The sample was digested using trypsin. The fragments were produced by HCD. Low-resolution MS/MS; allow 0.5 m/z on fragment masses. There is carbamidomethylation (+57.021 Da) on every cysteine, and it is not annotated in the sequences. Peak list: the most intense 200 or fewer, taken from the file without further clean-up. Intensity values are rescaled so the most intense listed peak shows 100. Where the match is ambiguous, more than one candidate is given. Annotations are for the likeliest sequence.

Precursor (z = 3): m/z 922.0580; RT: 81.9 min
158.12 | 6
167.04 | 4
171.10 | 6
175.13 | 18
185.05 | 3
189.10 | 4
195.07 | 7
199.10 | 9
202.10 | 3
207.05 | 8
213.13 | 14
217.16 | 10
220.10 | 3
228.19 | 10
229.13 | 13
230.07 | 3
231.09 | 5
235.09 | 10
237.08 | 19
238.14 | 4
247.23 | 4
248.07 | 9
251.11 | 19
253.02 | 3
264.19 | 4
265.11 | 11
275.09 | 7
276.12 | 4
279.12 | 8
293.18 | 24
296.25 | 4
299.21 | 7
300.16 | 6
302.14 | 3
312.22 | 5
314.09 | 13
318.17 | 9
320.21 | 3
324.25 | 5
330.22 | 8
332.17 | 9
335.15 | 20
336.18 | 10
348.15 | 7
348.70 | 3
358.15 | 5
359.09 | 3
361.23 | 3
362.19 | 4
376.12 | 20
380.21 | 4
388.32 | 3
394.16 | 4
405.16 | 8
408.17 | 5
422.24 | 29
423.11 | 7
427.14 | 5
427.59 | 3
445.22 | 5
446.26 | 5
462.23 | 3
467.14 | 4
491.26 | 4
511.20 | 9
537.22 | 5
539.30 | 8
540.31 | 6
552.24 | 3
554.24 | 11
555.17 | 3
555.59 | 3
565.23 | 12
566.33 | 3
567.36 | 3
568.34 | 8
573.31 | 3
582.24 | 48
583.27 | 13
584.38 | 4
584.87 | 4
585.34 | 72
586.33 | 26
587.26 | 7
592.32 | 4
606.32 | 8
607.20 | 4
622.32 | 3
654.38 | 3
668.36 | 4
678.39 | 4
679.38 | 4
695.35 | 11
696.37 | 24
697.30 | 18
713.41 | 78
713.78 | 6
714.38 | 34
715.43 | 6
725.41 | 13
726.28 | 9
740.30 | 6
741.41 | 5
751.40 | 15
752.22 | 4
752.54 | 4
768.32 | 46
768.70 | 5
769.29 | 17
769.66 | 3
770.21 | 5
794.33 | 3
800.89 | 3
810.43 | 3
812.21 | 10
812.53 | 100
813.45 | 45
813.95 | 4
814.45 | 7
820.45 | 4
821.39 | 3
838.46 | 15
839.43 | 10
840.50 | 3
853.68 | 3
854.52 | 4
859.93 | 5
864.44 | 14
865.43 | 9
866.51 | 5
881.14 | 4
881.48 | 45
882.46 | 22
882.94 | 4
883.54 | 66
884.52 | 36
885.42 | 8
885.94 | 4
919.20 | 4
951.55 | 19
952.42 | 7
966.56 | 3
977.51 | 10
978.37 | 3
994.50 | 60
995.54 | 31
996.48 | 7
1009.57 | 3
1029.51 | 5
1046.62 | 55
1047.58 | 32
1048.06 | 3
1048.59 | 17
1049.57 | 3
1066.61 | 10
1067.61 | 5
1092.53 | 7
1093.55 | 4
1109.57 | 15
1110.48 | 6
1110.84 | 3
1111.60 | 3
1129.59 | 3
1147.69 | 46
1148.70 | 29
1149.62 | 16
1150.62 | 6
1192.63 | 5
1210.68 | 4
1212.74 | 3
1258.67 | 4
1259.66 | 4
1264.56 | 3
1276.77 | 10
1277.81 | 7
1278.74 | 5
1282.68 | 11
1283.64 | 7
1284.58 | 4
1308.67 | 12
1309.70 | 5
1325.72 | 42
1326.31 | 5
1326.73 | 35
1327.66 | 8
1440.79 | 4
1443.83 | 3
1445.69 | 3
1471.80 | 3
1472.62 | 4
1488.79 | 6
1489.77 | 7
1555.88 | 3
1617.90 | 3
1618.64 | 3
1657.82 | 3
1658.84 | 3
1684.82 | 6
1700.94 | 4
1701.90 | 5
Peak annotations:
175.13 y1+
335.15 y2+
422.24 y3+
585.34 y4+
293.18 y4++
713.41 y5+
812.53 y6+
883.54 y7+
1046.62 y8+
1147.69 y9+
1276.77 y10+
885.94 y14++
330.22 b3+
445.22 b4+
582.24 b5+
768.32 b6+
881.48 b7+
994.50 b8+
1109.57 b9+
1210.68 b10+
1325.72 b11+
1488.79 b12+
318.17 y2-NH3+
567.36 y4-H2O+
568.34 y4-NH3+
695.35 y5-H2O+
696.37 y5-NH3+
1129.59 y9-H2O+
1258.67 y10-H2O+
312.22 b3-H2O+
565.23 b5-NH3+
751.40 b6-NH3+
864.44 b7-NH3+
1192.63 b10-H2O+
423.11 y3+ 13C
566.33 b5-NH3+ 13C
583.27 b5+ 13C
586.33 y4+ 13C
752.22 b6-NH3+ 13C
813.45 y6+ 13C
865.43 b7-NH3+ 13C
882.46 b7+ 13C
884.52 y7+ 13C
995.54 b8+ 13C
1047.58 y8+ 13C
1110.48 b9+ 13C
1148.70 y9+ 13C
1277.81 y10+ 13C
1489.77 b12+ 13C
Sequences that fit: {"[Carbamyl]-GNDDHWIIDTDYETYAVQYSCR": "likely, 65%"}
Measured neutral mass: 2763.152 Da